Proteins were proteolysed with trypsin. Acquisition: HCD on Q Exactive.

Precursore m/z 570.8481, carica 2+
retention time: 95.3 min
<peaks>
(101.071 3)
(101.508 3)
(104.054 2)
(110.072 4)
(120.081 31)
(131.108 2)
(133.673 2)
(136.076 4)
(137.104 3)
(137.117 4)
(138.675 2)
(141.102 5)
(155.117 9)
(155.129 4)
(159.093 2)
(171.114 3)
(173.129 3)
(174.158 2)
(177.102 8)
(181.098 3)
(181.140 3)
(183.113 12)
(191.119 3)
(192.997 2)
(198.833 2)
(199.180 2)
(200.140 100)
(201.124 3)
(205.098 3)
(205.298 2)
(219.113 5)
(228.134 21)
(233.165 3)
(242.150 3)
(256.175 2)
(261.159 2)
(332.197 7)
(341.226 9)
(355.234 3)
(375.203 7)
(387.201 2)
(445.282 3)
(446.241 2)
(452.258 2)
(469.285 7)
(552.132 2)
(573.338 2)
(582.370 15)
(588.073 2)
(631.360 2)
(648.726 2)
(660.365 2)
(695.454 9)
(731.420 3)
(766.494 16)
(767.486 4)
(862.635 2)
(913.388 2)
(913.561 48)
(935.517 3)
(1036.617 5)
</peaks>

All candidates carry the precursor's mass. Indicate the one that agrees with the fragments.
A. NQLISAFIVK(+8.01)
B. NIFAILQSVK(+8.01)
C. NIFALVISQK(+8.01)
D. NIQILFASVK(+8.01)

Answer: B

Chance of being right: 99%
Matched peaks: a2 at 200.140; y8 at 913.561; immonium F at 120.081; b2 at 228.134; y7 at 766.494; y5 at 582.370; y6 at 695.454; y3 at 341.226; y4 at 469.285; b3 at 375.203; internal IFA at 332.197; internal FA at 219.113; y1-H2O at 137.117; y1 at 155.129; internal IF-CO at 233.165; internal LQ at 242.150; internal ILQ at 355.234; internal IFAI at 445.282; immonium Q at 101.071; internal FA-CO at 191.119; b4 at 446.241; internal IF at 261.159; y4-NH3 at 452.258